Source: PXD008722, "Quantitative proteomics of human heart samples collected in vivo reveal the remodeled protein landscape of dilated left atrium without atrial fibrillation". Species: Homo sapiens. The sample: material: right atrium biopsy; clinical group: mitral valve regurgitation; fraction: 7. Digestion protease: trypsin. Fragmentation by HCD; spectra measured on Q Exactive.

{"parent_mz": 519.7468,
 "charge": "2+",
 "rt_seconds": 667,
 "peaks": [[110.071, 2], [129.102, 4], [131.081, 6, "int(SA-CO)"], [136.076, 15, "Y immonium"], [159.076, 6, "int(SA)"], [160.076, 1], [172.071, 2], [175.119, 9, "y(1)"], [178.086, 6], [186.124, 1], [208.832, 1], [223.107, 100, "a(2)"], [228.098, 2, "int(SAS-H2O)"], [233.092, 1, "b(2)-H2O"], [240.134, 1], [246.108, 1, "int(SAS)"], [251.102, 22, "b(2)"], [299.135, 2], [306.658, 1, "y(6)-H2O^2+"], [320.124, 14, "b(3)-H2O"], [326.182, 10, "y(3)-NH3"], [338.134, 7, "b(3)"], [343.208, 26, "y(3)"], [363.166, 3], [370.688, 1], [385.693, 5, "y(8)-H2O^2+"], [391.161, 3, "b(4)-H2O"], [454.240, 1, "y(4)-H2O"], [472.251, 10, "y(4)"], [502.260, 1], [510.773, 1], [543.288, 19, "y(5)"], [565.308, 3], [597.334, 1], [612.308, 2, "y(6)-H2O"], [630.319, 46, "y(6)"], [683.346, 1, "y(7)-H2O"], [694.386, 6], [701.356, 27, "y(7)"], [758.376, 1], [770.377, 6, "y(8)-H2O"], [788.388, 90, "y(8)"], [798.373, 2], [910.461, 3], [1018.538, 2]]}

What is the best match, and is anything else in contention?
SYSASAEPAR, secure

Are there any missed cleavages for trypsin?
None were missed.

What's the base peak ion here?
The ion a(2) accounts for m/z 223.107: the first 2 residues (SY), charge 1+, minus CO.

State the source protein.
Enoyl-[acyl-carrier-protein] reductase, mitochondrial (MECR, Q9BV79), residues 33 to 42.